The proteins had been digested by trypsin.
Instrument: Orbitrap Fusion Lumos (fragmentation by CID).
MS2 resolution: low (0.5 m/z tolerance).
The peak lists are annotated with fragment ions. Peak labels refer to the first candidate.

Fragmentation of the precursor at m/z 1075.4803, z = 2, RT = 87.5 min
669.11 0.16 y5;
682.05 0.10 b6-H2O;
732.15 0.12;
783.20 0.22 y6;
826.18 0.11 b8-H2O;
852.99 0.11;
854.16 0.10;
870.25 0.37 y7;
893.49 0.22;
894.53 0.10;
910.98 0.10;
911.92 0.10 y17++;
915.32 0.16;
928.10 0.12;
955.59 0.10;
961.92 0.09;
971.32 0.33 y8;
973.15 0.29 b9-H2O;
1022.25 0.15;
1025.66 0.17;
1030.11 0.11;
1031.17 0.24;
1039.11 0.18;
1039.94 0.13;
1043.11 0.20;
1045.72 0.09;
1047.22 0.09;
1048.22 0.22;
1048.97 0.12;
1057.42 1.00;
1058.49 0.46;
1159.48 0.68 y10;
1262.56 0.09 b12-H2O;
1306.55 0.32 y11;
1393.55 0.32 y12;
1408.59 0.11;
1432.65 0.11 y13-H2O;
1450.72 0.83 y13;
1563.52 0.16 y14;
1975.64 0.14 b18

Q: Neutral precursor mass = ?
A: Taking the proton mass 1.00728 off the m/z and then multiplying by 2 gives 2148.946 Da.

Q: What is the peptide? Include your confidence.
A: VC(+125.05)DGSLGSFTSTSNFM(+15.99)SIR (confidence 99%)

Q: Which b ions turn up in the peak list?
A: b18.